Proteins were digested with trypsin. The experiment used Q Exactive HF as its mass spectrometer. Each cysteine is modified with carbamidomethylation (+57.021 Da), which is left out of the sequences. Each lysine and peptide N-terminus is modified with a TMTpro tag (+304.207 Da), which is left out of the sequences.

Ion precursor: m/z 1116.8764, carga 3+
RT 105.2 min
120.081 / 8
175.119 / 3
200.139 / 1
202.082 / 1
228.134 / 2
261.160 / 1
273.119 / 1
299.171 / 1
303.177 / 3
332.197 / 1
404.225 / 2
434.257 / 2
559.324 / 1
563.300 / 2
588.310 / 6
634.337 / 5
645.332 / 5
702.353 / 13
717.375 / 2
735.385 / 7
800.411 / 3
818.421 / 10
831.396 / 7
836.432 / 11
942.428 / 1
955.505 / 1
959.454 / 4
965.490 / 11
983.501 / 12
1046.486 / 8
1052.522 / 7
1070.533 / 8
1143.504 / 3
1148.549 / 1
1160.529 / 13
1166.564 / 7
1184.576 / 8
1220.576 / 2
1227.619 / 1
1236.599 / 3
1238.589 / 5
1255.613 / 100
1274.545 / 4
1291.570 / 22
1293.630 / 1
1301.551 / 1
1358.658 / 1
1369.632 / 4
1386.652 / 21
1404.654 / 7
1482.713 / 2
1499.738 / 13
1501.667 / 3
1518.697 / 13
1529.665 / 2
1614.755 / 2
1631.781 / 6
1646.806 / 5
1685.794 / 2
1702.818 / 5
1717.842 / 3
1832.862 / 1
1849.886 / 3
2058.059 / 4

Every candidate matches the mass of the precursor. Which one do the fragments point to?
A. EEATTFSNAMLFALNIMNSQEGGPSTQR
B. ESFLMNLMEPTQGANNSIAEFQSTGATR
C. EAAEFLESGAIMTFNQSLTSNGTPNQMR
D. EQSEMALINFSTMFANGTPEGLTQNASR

Best fit: A
Per candidate, the matched b and y ions number 30 for A, 3 for B, 2 for C and 3 for D.

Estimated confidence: confident
Peak assignments:
y1: 175.119
y2: 303.177
y3: 404.225
y5: 588.310
y6: 645.332
y7: 702.353
y8: 831.396
y9: 959.454
y10: 1046.486
y11: 1160.529
y12: 1291.570
y13: 1404.654
y14: 1518.697
y15: 1631.781
y16: 1702.818
y17: 1849.886
b1: 434.257
b2: 563.300
b3: 634.337
b4: 735.385
b5: 836.432
b6: 983.501
b7: 1070.533
b8: 1184.576
b9: 1255.613
b10: 1386.652
b11: 1499.738
b12: 1646.806
b13: 1717.842
b16: 2058.059
y9-NH3: 942.428
y11-NH3: 1143.504
y12-NH3: 1274.545
y14-NH3: 1501.667
y15-NH3: 1614.755
y16-NH3: 1685.794
y17-NH3: 1832.862
b4-H2O: 717.375
b5-H2O: 818.421
b6-H2O: 965.490
b7-H2O: 1052.522
b8-H2O: 1166.564
b9-NH3: 1238.589
b10-NH3: 1369.632
b11-NH3: 1482.713
a6: 955.505
a9: 1227.619
a10: 1358.658
internal LN-CO: 200.139
internal SN: 202.082
internal LN: 228.134
internal LF: 261.160
internal SNA: 273.119
internal ALN: 299.171
internal LFA: 332.197
immonium F: 120.081